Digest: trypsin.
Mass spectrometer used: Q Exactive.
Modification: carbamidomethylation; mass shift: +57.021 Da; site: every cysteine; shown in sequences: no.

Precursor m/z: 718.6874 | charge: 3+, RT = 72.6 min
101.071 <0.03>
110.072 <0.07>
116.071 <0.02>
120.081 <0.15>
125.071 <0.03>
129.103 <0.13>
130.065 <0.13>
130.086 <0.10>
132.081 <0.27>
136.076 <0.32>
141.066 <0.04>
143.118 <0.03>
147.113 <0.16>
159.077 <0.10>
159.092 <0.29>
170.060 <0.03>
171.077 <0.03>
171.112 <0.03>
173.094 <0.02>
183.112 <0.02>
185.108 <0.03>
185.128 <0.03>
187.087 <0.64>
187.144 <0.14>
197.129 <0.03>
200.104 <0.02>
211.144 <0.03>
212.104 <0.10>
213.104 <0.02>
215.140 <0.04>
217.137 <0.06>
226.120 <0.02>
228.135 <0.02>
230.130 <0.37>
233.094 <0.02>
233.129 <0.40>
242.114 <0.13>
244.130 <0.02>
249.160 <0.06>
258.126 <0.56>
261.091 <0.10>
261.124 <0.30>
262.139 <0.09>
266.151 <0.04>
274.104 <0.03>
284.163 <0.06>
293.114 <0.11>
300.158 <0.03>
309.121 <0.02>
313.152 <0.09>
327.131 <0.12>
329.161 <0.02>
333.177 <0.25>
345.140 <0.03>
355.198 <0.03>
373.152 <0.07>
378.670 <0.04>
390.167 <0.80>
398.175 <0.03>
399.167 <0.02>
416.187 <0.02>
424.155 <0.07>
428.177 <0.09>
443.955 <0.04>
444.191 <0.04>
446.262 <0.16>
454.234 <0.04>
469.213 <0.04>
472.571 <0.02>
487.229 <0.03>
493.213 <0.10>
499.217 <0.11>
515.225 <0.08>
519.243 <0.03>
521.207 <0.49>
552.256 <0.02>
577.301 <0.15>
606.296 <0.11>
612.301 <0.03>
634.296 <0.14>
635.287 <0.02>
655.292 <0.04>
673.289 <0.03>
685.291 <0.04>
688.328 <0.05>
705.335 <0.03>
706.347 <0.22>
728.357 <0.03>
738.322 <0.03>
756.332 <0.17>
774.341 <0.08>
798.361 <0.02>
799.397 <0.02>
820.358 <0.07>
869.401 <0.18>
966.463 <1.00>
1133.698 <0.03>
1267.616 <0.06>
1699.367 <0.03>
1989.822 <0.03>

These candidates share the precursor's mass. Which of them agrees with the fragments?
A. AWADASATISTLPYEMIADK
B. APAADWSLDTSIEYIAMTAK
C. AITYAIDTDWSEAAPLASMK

AWADASATISTLPYEMIADK (A). b and y ions matched: 15 for A, 1 for B and 2 for C.

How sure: 99%
Labelled peaks: 966.463 [y8]; 390.167 [int PYE]; 258.126 [b2]; 521.207 [int PYEM]; 233.129 [int PY-CO]; 230.130 [a2]; 136.076 [imm. Y]; 261.124 [int PY]; 159.092 [imm. W]; 333.177 [y3]; 706.347 [y6]; 869.401 [y7]; 756.332 [b8-H2O]; 446.262 [y4]; 147.113 [y1]; 577.301 [y5]; 187.144 [int TI-CO]; 129.103 [y1-H2O]; 293.114 [int YE]; 130.086 [y1-NH3]; 261.091 [int EM]; 159.077 [int AS]; 262.139 [y2]; 774.341 [b8]; 515.225 [b5]; 424.155 [int YEM]; 373.152 [int WAD]; 1267.616 [y11]; 688.328 [y6-H2O]; 215.140 [int TI]; 444.191 [b4]; 141.066 [int AS-H2O]; 655.292 [b7-H2O]; 487.229 [a5]; 274.104 [int DAS]; 211.144 [int LP]; 197.129 [int TI-H2O]; 185.128 [int IA]; 345.140 [int ADAS]; 673.289 [b7]; 173.094 [int AT]; 329.161 [b3]; 233.094 [int EM-CO]; 244.130 [y2-H2O]